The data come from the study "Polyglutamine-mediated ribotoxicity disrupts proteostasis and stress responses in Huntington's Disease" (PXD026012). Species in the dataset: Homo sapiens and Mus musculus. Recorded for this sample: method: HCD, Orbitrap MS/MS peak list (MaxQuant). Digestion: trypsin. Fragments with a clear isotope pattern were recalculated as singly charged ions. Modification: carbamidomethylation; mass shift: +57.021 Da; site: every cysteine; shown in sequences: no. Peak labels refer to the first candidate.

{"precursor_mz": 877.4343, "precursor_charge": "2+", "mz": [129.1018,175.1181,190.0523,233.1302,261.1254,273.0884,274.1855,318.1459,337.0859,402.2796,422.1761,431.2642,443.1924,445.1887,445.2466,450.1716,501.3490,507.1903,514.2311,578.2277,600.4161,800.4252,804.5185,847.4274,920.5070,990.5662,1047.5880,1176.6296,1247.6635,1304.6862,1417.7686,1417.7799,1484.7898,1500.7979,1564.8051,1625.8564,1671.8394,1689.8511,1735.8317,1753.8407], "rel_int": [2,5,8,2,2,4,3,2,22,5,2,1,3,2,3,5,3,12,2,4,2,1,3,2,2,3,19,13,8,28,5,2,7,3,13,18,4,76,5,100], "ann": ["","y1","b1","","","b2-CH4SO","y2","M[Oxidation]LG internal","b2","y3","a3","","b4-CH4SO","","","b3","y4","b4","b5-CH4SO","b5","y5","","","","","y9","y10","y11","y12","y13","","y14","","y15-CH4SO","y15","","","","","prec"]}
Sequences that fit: {"[Acetyl]-M[Oxidation]M[Oxidation]LGAEGGEGFVVKVR": "99%"}
PTMs: acetylation on the N-terminus, oxidation on M1 and oxidation on M2
Theoretical neutral mass: 1752.8539 Da
Error: +0.1 ppm
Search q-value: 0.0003
From protein: Heterogeneous nuclear ribonucleoprotein H (Hnrnph1, O35737)
Order taken from the database: G8-F11